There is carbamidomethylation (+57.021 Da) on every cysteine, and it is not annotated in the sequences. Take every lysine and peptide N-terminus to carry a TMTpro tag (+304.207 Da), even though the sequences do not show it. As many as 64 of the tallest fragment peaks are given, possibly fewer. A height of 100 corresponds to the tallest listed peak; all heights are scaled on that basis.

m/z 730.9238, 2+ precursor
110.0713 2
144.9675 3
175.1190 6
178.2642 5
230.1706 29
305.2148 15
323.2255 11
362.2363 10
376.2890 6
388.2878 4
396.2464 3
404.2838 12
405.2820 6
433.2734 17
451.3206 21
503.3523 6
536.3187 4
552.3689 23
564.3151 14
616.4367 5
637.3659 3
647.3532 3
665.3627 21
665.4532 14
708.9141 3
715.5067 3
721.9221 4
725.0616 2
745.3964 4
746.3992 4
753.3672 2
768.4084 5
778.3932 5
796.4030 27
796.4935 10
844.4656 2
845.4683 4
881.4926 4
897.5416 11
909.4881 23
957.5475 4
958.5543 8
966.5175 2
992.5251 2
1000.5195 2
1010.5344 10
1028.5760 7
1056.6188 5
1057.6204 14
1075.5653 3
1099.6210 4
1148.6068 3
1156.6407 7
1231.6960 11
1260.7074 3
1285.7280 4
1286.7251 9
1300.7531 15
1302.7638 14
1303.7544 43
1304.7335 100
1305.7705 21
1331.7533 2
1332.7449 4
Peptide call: GAMTMLTK, 90%
Modifications: only the fixed ones; Elemental formula: C51[13C]14H115N11[15N]4O17S2; Calculated monoisotopic mass: 1459.8388 Da; Residues the ladder does not order: none
Ion assignments:
110.0713 2 unassigned
144.9675 3 unassigned
175.1190 6 unassigned
178.2642 5 unassigned
230.1706 29 unassigned
305.2148 15 cleaved tag
323.2255 11 unassigned
362.2363 10 b1
376.2890 6 unassigned
388.2878 4 unassigned
396.2464 3 unassigned
404.2838 12 unassigned
405.2820 6 a2
433.2734 17 b2
451.3206 21 y1
503.3523 6 unassigned
536.3187 4 a3
552.3689 23 y2
564.3151 14 b3
616.4367 5 unassigned
637.3659 3 a4
647.3532 3 b4-H2O
665.3627 21 b4
665.4532 14 y3
708.9141 3 unassigned
715.5067 3 unassigned
721.9221 4 prec-H2O 2+
725.0616 2 unassigned
745.3964 4 unassigned
746.3992 4 unassigned
753.3672 2 unassigned
768.4084 5 a5
778.3932 5 b5-H2O
796.4030 27 b5
796.4935 10 y4
844.4656 2 unassigned
845.4683 4 unassigned
881.4926 4 a6
897.5416 11 y5
909.4881 23 b6
957.5475 4 unassigned
958.5543 8 unassigned
966.5175 2 unassigned
992.5251 2 b7-H2O
1000.5195 2 unassigned
1010.5344 10 b7
1028.5760 7 y6
1056.6188 5 unassigned
1057.6204 14 unassigned
1075.5653 3 unassigned
1099.6210 4 y7
1148.6068 3 unassigned
1156.6407 7 unassigned
1231.6960 11 unassigned
1260.7074 3 unassigned
1285.7280 4 unassigned
1286.7251 9 unassigned
1300.7531 15 unassigned
1302.7638 14 unassigned
1303.7544 43 unassigned
1304.7335 100 unassigned
1305.7705 21 unassigned
1331.7533 2 unassigned
1332.7449 4 unassigned
Further peaks fit a co-eluting peptide: VVLVTGAGGGLGR/2 at m/z 730.45, with y1 = 175.1190; b2 = 503.3523; b3 = 616.4367; b4 = 715.5067; y9 = 745.3964; y10 = 844.4656; y11 = 957.5475; y12 = 1056.6188

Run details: The sample was taken from Mus musculus. Sample details: material: heart. Digestion of the proteins employed trypsin. Instrument: Orbitrap Fusion Lumos (fragmentation by HCD).